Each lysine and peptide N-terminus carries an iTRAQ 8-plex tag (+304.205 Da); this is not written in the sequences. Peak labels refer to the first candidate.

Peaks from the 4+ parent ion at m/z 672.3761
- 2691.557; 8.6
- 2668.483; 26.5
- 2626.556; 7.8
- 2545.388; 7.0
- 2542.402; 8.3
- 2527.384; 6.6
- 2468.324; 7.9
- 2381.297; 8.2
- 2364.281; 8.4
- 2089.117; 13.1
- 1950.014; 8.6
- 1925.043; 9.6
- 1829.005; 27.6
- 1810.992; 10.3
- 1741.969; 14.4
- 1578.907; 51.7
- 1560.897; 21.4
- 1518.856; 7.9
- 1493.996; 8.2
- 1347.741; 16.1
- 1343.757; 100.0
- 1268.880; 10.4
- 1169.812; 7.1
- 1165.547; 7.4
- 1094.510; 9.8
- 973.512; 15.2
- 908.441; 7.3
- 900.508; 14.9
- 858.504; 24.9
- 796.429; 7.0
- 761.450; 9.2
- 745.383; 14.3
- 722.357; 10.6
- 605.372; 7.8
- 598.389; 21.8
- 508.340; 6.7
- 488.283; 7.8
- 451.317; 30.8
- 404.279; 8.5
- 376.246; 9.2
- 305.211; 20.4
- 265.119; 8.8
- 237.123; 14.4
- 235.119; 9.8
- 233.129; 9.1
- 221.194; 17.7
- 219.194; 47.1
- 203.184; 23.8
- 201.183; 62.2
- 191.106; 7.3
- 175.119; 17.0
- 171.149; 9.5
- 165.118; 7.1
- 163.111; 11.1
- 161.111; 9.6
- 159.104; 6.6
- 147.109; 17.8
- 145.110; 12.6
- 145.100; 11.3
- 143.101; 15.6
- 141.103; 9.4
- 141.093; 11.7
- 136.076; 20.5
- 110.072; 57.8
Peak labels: imm(Y) (136.076); intact tag (305.211); y1 (451.317); y2 (598.389); y3 (761.450); y4 (858.504); p²⁺ (1343.757); b8-H2O (1560.897); b8 (1578.907); b9 (1741.969); b10-H2O (1810.992); b10 (1829.005); b12 (2089.117)
Proposed peptide: QRP[+15.9949]SEIKDYSPYFK
Match confidence: 25%
Other candidates: none in contention

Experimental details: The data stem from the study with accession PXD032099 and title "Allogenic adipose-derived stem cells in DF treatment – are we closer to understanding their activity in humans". Species sampled: Homo sapiens. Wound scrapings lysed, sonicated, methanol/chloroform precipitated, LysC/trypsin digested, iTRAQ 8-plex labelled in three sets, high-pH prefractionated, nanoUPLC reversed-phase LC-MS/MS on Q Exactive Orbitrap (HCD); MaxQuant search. Experimental condition: material: wound scraping; clinical group: neuropathic diabetic foot ulcer. Proteins were subjected to digestion with trypsin. Run on Q Exactive. Fragment peaks have been charge-reduced to 1+ wherever their charge could be determined.